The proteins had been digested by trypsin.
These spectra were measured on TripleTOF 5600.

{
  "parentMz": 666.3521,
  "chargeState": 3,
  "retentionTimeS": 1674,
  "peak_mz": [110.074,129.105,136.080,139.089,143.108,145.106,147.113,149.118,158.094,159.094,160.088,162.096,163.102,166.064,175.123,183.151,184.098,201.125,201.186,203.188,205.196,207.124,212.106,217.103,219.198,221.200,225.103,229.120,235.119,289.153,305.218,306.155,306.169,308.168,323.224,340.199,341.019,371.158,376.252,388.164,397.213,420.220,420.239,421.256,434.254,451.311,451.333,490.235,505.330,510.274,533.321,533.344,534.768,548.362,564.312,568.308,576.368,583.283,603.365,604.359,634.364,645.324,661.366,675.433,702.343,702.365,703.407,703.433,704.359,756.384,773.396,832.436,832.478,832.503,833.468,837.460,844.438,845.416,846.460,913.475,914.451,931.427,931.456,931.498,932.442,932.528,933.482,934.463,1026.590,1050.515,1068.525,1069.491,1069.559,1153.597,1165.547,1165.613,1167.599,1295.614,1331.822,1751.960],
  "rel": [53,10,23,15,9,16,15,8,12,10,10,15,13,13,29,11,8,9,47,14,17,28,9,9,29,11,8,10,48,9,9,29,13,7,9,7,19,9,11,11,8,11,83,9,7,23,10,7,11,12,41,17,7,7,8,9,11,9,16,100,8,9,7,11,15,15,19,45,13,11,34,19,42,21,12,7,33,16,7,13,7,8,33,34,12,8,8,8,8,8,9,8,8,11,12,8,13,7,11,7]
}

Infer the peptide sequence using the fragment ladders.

Charge 3+ and m/z 666.3521 put the neutral mass of the precursor at 1996.034 Da.

y ladder as read from the C-terminus, with water plus a proton (19.018) as the base:
y2 306.155: +287.137 = a gap that fits M + R, or T + W (order open)
y 702.365: +396.210 = unidentified residues
y 773.396: +71.031 = A
y 844.438: +71.042 = A
y 931.456: +87.018 = S
y 1068.525: +137.069 = H
Between the last y ion and the whole peptide (MH+): 928.52 = unidentified residues

For the b series, read from the N-terminus and start from a proton (1.007):
b1 420.239: +419.232 = D with the terminal +304.21
b2 533.321: +113.082 = L/I
b3 604.359: +71.038 = A
b4 703.433: +99.074 = V
b5 832.478: +129.045 = E

b 832.478 plus y 1068.525 differs from the neutral mass plus two protons by 97.05 = P

So far the sequence reads [iTRAQ8plex]-DLAVEPHSAA<396.210><287.137>, with masses in place of the unread parts. Any L could be I.

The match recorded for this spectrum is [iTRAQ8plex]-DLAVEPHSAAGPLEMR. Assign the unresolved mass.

Gap 396.210 -> GPLE (396.201)
Gap 287.137 -> MR (287.142)
Peptide mass: 1996.035 Da (calculated).

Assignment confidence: 0.99
Annotated peaks:
imm(H): 110.074
y(1)-17: 158.094
y(2): 306.155
b(1): 420.239
a(2): 505.330
b(2): 533.321
y(10)^2: 534.768
b(8)-18^2: 568.308
a(3): 576.368
y(11)^2: 583.283
b(3): 604.359
a(4): 675.433
y(6): 702.365
b(4): 703.433
y(7)-17: 756.384
y(7): 773.396
b(5): 832.478
b(14)-18^2: 837.460
y(8): 844.438
b(14)^2: 846.460
y(9)-17: 914.451
y(9): 931.456
y(10)-18: 1050.515
y(10): 1068.525
b(8): 1153.597